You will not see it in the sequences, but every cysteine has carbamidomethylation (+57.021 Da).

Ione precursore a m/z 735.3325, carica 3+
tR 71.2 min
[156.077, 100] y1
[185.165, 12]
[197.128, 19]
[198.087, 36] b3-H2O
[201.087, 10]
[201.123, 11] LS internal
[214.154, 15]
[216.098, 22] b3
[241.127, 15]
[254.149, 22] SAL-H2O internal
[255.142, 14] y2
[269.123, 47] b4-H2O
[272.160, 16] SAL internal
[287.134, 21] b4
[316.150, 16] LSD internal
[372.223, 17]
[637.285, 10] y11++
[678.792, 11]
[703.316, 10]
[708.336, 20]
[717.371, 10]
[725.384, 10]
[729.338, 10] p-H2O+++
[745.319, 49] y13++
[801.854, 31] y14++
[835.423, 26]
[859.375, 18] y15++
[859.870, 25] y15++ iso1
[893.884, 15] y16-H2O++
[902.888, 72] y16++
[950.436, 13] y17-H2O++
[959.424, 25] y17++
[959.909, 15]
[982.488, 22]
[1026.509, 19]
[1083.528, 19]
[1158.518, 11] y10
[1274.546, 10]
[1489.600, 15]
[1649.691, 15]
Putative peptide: AGSALSDISEDDENGRQGFVH, probability 0.99
Modified residues: none; Molecular formula: C90H138N28O37; Calculated mass: 2202.9778 Da; Precursor error: -1.0 ppm; Bond coverage: 10 of 20; Protein: Oxidoreductase (BATR1942_05250, A0ABM5LW65); Species: Bacillus atrophaeus

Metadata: The sample material stems from Bacillus atrophaeus ATCC 9372. Experimental condition: strain: ATCC 9372; material: spores; extract: SDS-PAGE single band, trypsin digest. Proteins were digested with trypsin. Recorded on Q Exactive HF.